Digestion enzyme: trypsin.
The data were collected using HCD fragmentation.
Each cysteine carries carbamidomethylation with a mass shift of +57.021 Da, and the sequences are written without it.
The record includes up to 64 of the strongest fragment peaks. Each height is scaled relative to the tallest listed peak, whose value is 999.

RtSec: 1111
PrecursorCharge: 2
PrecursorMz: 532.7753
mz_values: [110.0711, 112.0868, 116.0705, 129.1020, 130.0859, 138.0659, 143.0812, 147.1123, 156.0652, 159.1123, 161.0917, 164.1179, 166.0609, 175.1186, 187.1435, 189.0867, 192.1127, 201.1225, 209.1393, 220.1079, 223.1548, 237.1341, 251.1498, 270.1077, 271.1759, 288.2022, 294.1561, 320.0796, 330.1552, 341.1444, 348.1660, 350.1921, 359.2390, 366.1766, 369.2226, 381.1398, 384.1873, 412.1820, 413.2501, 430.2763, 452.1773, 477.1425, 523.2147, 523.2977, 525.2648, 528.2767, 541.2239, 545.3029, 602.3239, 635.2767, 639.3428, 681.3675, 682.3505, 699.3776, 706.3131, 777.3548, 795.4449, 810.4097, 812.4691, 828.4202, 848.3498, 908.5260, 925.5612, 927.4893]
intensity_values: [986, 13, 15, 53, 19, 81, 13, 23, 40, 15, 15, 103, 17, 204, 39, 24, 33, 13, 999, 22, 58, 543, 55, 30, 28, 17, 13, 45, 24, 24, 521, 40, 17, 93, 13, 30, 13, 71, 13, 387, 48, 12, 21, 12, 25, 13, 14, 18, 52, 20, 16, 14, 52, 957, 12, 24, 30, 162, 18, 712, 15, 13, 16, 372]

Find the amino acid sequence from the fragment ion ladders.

Taking the precursor at m/z 532.7753 with its charge of 2+, we get a neutral mass of 1063.536 Da.

y ions in order from the C-terminus, measured from water plus a proton (19.018):
y1 175.1186: +156.1008 = R
y2 288.2022: +113.0836 = L/I
y3 359.2390: +71.0368 = A
y4 430.2763: +71.0373 = A
y5 545.3029: +115.0266 = a gap consistent with D
y6 602.3239: +57.0210 = G
y7 699.3776: +97.0537 = P
y8 828.4202: +129.0426 = E
y9 927.4893: +99.0691 = V
Subtract the last y ion from the whole peptide (MH+): 137.05 = H

b series read N-terminus first; origin at a proton (1.007):
b2 237.1341: +236.1268 = a gap (could be H + V, in either order)
b3 366.1766: +129.0425 = E
b 635.2767: +269.1001 = an open gap
b 706.3131: +71.0364 = A
b 777.3548: +71.0417 = A
From the final b ion to the full peptide (MH+, water subtracted): 269.18 = a gap (could be L/I + R, in either order)

Partial sequence: HVEPG[115.0266 Da]AALR. L is written for L/I.

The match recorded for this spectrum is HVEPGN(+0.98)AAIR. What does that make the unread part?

115.0266: N(+0.98), 115.027 by calculation
The whole peptide comes to 1063.541 Da, against 1063.536 measured.

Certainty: 0.99
What each peak is: 209.1393 [a2], 110.0711 [imm. H], 699.3776 [y7], 828.4202 [y8], 237.1341 [b2], 348.1660 [b3-H2O], 430.2763 [y4], 927.4893 [y9], 175.1186 [y1], 810.4097 [y8-H2O], 366.1766 [b3], 412.1820 [internal-PGN(+0.98)AA], 602.3239 [y6], 682.3505 [y7-NH3], 350.1921 [y7^2], 270.1077 [internal-PGN(+0.98)], 271.1759 [y2-NH3], 525.2648 [internal-PGN(+0.98)AAI], 341.1444 [internal-PGN(+0.98)A], 777.3548 [b8], 635.2767 [b6], 545.3029 [y5], 288.2022 [y2], 359.2390 [y3], 112.0868 [imm. R-NH3], 413.2501 [y4-NH3], 143.0812 [internal-AA], 528.2767 [y5-NH3], 706.3131 [b7]